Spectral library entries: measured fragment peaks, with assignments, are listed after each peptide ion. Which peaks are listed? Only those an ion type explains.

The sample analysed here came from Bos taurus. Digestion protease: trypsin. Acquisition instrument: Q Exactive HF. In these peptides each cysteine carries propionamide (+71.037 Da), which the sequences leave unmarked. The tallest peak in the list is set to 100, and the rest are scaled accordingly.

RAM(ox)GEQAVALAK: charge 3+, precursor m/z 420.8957
101.071 62 immonium Q
102.055 51 immonium E
129.102 43 y1-H2O
130.086 22 y1-NH3
143.118 26 AV-CO internal
147.112 47 y1
157.134 31 AL-CO internal
171.113 18 AV internal
185.128 42 AL internal
187.071 33 GE internal
188.095 37 b3++
218.150 59 y2
228.145 23 b2
242.150 20 AVA internal
281.126 35 b5++
331.233 41 y3
375.181 69 b3
380.674 18 b7++
402.271 100 y4
432.201 72 b4
497.246 21 b5-CH4SO
501.339 61 y5
561.244 76 b5
572.378 66 y6
683.409 34 y7-NH3
689.301 53 b6
700.434 20 y7
760.344 25 b7
Match probability: 0.99

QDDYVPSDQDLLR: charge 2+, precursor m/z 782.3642
136.076 32 immonium Y
175.119 10 y1
226.080 7 b2-H2O
227.066 6 b2-NH3
244.091 21 b2
341.105 6 b3-H2O
342.091 5 b3-NH3
359.120 7 b3
472.244 7 y8++
504.170 8 b4-H2O
505.154 7 b4-NH3
522.182 9 b4
644.378 5 y5
773.363 9 precursor-H2O++
846.443 8 y7
943.482 100 y8
1042.541 7 y9
Match probability: 0.99

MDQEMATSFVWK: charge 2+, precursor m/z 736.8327
104.053 45 immonium M
120.081 45 immonium F
129.102 42 y1-H2O
147.113 35 y1
159.093 24 immonium W
333.190 100 y2
375.131 43 b3
504.179 19 b4
604.796 19 y10-H2O++
767.406 26 y6
838.443 50 y7
969.483 42 y8
Match probability: 0.99

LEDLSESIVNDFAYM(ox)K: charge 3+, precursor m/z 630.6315
136.075 22 immonium Y
147.113 34 y1
201.123 50 LS internal
214.119 32 VN internal
215.139 25 a2
217.081 26 SE internal
243.134 34 b2
294.149 54 y2
358.163 23 b3
393.213 24 y3-CH4SO
457.210 37 y3
528.248 50 y4
540.262 20 b5-H2O
611.321 37 y5-CH4SO
675.308 55 y5
726.343 34 y6-CH4SO
756.344 43 b7-H2O
774.353 28 b7
840.391 47 y7-CH4SO
869.435 33 b8-H2O
904.401 100 y7
1003.448 50 y8
Match probability: 0.99